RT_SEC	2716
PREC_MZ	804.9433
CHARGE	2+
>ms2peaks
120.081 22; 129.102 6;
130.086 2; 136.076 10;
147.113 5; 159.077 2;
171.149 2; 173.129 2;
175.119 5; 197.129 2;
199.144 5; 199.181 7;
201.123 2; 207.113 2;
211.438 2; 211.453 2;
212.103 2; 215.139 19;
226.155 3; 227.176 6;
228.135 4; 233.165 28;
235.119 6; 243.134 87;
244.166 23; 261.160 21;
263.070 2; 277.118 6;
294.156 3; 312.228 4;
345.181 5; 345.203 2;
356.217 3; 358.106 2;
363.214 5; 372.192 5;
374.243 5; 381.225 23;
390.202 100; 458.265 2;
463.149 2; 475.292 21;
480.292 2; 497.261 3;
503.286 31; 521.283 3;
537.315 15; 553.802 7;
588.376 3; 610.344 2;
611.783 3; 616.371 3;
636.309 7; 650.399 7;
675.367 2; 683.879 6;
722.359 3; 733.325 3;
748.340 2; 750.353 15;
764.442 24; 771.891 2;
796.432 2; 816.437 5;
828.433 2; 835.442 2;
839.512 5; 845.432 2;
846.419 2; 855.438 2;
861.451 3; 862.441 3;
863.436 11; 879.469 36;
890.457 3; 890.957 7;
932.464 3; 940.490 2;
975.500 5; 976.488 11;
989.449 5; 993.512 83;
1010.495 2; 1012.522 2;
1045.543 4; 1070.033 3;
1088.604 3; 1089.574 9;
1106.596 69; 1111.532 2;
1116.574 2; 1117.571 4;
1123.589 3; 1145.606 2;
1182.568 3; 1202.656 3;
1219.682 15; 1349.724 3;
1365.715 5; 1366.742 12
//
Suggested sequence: LEFIINN(+0.98)NIGVHPK
Confidence: 0.99
Mods: deamidation on N7; Precursor error: +3.0 ppm; Intensity explained: 80%; Cleavages seen: 12 of 13; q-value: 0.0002; From protein: Phosphoenolpyruvate synthase (ppsA, Q0KA33); Organism: Cupriavidus necator; Neutral mass: 1607.872 Da; Order taken from the database: L1-E2
Fragment assignments: Imm-F 120.08, y1-H2O 129.10, y1-NH3 130.09, y1 147.11, internal II-CO 199.18, a2 215.14, y2-H2O 226.16, internal II 227.18, internal IN 228.14, internal FI-CO 233.17, internal HP 235.12, b2 243.13, y2 244.17, internal FI 261.16, internal EF 277.12, internal GVH 294.16, y3-H2O 363.21, b3-H2O 372.19, internal FII 374.24, y3 381.23, b3 390.20, a4 475.29, y4 480.29, y9^2 497.26, b4 503.29, y5 537.32, y10^2 553.80, a5 588.38, y11^2 610.34, b5 616.37, y6 650.40, y12-NH3^2 675.37, y12^2 683.88, y7 764.44, precursor-NH3^2 796.43, y8-NH3 862.44, y8 879.47, y9-NH3 976.49, y9 993.51, y10-NH3 1089.57, y10 1106.60, y11-NH3 1202.66, y11 1219.68, y12-NH3 1349.72, b12 1365.72, y12 1366.74

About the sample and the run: The sample is from Cupriavidus necator H16. The sample: strain: H16 (DSM 428); genome: GCA_000009285.2; material: whole cells; setting: chemostat steady state; medium: minimal medium, ammonium limitation (fructose carbon source); dilution rate: 0.25 per hour. The enzyme used for digestion was trypsin. MS/MS on Q Exactive HF, fragmentation by HCD.